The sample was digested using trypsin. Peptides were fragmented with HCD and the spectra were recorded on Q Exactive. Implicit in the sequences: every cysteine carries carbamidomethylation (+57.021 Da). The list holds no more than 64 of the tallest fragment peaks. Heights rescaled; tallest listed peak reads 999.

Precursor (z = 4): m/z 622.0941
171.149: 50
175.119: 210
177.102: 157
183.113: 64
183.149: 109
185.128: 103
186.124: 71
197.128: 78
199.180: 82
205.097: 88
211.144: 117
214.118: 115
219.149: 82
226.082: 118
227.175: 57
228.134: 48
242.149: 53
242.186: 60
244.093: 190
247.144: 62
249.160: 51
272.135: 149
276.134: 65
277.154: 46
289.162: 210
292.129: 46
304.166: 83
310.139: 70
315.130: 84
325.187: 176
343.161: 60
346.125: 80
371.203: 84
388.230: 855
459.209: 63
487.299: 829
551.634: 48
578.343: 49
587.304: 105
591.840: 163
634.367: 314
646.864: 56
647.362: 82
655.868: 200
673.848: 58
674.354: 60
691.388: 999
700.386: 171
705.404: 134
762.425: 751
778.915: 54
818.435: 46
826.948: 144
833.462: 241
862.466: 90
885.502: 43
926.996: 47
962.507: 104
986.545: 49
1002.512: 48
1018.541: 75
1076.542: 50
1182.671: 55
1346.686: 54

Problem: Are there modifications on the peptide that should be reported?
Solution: No, nothing to report.

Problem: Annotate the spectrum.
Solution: {"y1": 175.12, "y2": 289.16, "y3": 388.23, "y4": 487.30, "y5": 634.37, "y6": 691.39, "y7": 762.43, "y8": 833.46, "y9": 962.51, "y10": 1076.54, "b2": 242.19, "b5": 587.30, "b6": 700.39, "b8": 885.50, "b9": 986.55, "b11": 1182.67, "b11²⁺": 591.84, "b12²⁺": 655.87, "b13²⁺": 705.40, "b15²⁺": 826.95, "b15³⁺": 551.63, "b16²⁺": 862.47, "y2-NH3": 272.14, "y3-NH3": 371.20, "b12-H2O²⁺": 646.86, "b12-NH3²⁺": 647.36, "b15-NH3²⁺": 818.44, "int. GF-CO": 177.10, "int. GK": 186.12, "int. PV": 197.13, "int. GF": 205.10, "int. VN": 214.12, "int. FV-CO": 219.15, "int. NE-H2O": 226.08, "int. VQ": 228.13, "int. NE": 244.09, "int. FV": 247.14, "int. AGF": 276.13, "int. GFV": 304.17, "int. NEA": 315.13, "int. PVQ": 325.19, "int. VNE": 343.16, "int. SEE": 346.13, "int. ISEE": 459.21}

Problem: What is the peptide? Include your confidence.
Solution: KISEEIGKTPVQVNEAAGFVVNR
Match confidence: almost certain

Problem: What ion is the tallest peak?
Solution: Ion y6 is the peak at m/z 691.388: the last 6 residues (GFVVNR), charge 1+.